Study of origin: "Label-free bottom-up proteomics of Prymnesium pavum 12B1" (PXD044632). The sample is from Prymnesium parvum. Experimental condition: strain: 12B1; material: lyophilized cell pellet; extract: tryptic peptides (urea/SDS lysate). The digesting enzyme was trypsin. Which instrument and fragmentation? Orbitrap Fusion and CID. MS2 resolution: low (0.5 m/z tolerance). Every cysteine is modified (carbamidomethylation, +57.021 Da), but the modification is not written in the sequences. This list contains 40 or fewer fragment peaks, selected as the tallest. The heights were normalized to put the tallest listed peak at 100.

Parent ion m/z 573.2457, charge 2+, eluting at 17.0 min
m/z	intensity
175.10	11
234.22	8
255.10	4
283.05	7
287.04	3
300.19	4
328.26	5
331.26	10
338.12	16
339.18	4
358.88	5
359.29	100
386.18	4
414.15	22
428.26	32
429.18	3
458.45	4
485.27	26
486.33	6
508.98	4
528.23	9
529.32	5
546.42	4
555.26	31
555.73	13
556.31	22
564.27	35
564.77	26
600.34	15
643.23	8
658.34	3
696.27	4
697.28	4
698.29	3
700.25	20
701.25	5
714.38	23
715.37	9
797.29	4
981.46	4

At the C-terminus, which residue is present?
The residue is lysine (K).

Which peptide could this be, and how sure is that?
EGGGMNDGPPSK
Confidence: almost certain, 99%
Other contenders: none

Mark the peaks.
y2 (234.22) | b4-H2O (283.05) | y3 (331.26) | b5-H2O (414.15) | y4 (428.26) | y4 isotope (429.18) | y5 (485.27) | y5 isotope (486.33) | y11^2 (508.98) | b6-H2O (528.23) | parent-H2O^2 (564.27) | y6 (600.34) | b7-H2O (643.23) | y7-H2O (696.27) | y7-NH3 (697.28) | b8-H2O (700.25) | y7 (714.38) | y7 isotope (715.37) | b9-H2O (797.29) | b11-H2O (981.46)

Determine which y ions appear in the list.
y2, y3, y4, y5, y6, y7 and y11.

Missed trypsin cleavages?
None present.

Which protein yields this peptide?
pyridoxal 5'-phosphate synthase (glutamine hydrolyzing) (AB1Y20_006177, A0AB34J3T8), residues 309 to 320.

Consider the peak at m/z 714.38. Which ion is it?
m/z 714.38: y7, the last 7 residues (NDGPPSK), charge 1+.